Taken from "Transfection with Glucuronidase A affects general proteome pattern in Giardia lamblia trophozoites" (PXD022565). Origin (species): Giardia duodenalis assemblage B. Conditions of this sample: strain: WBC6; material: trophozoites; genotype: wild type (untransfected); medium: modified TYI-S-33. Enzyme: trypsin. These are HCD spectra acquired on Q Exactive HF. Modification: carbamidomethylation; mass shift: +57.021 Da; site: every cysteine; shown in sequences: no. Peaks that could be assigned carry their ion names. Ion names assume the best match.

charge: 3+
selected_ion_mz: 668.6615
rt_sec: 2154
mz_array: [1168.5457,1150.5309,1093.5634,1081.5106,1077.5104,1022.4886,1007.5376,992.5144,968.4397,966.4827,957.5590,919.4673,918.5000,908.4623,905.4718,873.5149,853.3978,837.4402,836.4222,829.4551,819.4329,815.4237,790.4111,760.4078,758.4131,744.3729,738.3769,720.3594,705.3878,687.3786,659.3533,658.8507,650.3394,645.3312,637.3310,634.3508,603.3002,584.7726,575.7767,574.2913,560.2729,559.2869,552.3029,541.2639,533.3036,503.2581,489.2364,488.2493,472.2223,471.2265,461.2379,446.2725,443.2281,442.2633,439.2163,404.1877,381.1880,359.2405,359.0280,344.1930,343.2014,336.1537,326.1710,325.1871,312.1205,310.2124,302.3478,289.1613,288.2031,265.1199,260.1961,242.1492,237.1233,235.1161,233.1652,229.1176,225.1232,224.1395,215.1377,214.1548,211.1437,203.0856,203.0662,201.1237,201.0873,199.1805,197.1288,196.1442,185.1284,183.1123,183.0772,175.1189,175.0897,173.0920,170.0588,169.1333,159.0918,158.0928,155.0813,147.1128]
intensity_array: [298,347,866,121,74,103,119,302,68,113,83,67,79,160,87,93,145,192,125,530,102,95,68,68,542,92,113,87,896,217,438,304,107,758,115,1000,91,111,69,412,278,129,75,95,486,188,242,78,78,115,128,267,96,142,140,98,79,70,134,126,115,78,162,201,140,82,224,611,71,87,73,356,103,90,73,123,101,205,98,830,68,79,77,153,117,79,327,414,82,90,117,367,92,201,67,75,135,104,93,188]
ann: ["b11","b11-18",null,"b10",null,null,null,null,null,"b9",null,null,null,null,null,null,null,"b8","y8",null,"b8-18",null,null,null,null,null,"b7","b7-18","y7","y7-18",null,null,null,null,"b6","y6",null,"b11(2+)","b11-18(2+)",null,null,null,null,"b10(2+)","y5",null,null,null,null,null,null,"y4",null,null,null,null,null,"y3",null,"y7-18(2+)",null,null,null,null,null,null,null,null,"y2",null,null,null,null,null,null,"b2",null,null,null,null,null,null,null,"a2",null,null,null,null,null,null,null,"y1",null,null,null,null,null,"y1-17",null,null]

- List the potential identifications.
  - IDSLHATVEDSMATSSALR (99%)
Likely co-fragmented peptide: QITYALAAVDGGR, charge 2, m/z 667.86; its peaks: b2 242.1492, y3 289.1613, y4 404.1877, y5 503.2581, y6 574.2913, y7 645.3312, y8 758.4131, y9 829.4551, y10 992.5144, y11 1093.5634